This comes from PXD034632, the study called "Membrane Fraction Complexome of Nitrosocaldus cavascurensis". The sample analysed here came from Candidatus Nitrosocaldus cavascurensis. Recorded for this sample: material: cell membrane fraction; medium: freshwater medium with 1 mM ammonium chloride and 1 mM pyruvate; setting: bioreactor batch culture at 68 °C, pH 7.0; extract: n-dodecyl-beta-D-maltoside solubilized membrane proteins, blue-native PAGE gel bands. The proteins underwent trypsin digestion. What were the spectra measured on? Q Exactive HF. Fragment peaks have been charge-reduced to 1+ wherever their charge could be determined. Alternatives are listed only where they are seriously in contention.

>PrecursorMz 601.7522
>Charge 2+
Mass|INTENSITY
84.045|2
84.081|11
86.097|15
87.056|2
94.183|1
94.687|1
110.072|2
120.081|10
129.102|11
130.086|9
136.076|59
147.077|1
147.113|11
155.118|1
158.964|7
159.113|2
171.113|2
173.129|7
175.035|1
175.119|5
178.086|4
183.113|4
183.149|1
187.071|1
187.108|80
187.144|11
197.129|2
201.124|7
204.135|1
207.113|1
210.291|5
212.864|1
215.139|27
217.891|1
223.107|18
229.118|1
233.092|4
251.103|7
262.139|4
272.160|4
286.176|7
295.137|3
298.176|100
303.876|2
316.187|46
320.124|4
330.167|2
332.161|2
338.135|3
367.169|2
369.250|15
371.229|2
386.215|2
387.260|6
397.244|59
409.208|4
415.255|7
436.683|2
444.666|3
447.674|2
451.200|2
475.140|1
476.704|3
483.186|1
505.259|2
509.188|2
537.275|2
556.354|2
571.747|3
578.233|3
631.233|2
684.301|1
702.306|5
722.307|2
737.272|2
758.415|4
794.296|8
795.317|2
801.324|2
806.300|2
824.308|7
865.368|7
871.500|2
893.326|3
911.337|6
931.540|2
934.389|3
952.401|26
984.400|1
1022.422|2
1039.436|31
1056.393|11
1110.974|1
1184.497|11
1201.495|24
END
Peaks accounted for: y1 at 147.113; y2 at 262.139; y3 at 409.208; y6 at 702.306; y7 at 865.368; y8 at 952.401; y8^2+ at 476.704; y9 at 1039.436; b2 at 251.103; b3 at 338.135; b7 at 794.296; b9 at 1056.393; y1-H2O at 129.102; y1-NH3 at 130.086; y6-H2O at 684.301; y8-H2O at 934.389; b2-H2O at 233.092; b3-H2O at 320.124; b4-H2O at 483.186; a2 at 223.107; imm K-NH3 at 84.081; imm F at 120.081; imm Y at 136.076
Suggested sequence: YSSYVGDFDK + a sodium ion in place of a proton (+21.982 Da) (site open)
Probability: 90%
Competing matches: n/a
From protein: PEFG-CTERM sorting domain-containing protein (NCAV_1599, A0A2K5ASZ0)
Taxon: Candidatus Nitrosocaldus
Observed mass: 1201.490 Da